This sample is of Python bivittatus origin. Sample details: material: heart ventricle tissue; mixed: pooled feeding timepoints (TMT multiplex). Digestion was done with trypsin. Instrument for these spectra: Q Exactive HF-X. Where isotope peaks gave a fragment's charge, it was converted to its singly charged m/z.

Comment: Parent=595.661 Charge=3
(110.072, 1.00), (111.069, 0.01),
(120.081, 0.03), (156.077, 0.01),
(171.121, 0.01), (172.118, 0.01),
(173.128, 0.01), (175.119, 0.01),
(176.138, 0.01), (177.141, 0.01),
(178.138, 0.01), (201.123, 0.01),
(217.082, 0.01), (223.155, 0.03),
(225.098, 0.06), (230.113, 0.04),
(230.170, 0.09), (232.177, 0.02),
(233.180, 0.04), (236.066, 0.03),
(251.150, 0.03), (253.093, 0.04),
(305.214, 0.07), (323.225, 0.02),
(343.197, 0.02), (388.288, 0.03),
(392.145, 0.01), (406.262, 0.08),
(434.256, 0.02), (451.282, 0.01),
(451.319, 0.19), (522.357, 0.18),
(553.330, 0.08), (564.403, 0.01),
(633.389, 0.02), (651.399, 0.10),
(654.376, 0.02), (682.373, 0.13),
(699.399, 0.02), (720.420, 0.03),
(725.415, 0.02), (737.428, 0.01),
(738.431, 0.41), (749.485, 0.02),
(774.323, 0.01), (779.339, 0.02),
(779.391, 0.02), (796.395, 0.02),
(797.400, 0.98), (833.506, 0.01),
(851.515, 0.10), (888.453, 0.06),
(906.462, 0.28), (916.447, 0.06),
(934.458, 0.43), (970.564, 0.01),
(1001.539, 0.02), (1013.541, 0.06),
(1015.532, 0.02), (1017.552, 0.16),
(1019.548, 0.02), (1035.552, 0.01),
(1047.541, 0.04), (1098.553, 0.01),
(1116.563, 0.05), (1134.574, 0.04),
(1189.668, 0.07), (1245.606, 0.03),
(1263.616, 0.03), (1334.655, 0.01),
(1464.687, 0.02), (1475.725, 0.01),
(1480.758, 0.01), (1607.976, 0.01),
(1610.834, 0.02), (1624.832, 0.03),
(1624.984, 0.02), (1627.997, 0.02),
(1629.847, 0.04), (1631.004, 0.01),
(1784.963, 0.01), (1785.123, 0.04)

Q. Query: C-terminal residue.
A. K = lysine.

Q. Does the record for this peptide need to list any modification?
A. Yes, report a TMTpro tag on the N-terminus and a TMTpro tag on K10.

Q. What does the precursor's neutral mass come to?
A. 1783.961 Da, the result of (m/z minus 1.00728) times 3.

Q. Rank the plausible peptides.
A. [TMTpro]-TFEDHLSEAK[TMTpro] (0.99)

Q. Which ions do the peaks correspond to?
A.
110.072: immonium H
120.081: immonium F
173.128: LS-28 internal
201.123: LS internal
217.082: SE internal
223.155: HL-28 internal
225.098: DH-28 internal
251.150: HL internal
253.093: DH internal
305.214: whole tag
392.145: FED internal
406.262: b1
451.319: y1
522.357: y2
553.330: b2
633.389: y3-18
651.399: y3
654.376: a3
682.373: b3
720.420: y4-18
738.431: y4
779.391: b4-18
797.400: b4
833.506: y5-18
851.515: y5
906.462: a5
916.447: b5-18
934.458: b5
970.564: y6-18
1019.548: a6
1047.541: b6
1116.563: b7-18
1134.574: b7
1245.606: b8-18
1263.616: b8
1334.655: b9
1784.963: precursor

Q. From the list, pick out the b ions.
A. b1, b2, b3, b4, b5, b6, b7, b8 and b9.

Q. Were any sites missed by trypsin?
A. No site was missed.

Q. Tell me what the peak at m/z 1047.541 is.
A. m/z 1047.541 is due to b6, that is, the first 6 residues (TFEDHL), charge 1+.

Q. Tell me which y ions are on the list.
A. y1, y2, y3, y4 and y5.